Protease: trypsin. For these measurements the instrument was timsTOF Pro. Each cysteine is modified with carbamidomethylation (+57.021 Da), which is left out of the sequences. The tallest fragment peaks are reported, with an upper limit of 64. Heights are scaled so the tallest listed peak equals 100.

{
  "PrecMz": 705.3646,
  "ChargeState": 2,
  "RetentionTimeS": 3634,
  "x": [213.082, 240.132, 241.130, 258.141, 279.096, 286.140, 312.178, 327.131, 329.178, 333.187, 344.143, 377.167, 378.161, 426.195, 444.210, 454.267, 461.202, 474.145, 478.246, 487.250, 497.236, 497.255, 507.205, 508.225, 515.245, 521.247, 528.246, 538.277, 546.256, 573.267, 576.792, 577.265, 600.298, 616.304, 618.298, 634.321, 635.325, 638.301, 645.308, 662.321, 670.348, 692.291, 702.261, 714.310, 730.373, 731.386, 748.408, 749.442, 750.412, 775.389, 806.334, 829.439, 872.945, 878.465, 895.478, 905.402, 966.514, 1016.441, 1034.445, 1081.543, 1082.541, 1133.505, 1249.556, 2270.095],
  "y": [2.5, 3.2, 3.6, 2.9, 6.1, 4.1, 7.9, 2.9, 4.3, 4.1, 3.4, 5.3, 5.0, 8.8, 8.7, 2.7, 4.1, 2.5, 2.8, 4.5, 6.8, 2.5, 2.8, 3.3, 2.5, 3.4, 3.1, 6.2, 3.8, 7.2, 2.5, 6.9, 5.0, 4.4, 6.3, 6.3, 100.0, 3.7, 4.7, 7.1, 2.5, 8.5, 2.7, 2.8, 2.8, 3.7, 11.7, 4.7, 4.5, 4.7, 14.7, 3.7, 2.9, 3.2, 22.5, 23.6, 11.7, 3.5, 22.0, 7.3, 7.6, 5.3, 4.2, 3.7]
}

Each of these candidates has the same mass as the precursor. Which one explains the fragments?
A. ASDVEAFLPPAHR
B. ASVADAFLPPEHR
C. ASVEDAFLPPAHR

It's B: ASVADAFLPPEHR.

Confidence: 0.99
Annotation:
b3-H2O	240.132
b3	258.141
VAD internal	286.140
y2	312.178
b4	329.178
b5-H2O	426.195
b5	444.210
a6	487.250
b6-H2O	497.236
b6	515.245
y4-NH3	521.247
y4	538.277
y10++	576.792
b12++	618.298
a7	634.321
y5	635.325
b7	662.321
y6-NH3	731.386
y6	748.408
b8	775.389
y7-NH3	878.465
y7	895.478
y8	966.514
y9	1081.543
y9 M+1	1082.541
Looks chimeric with: YDVEVNDDEWK (2+, m/z 706.31): b2 279.096, b4 507.205, y4 577.265, y5 692.291, y6 806.334, y7 905.402, y8 1034.445, y9 1133.505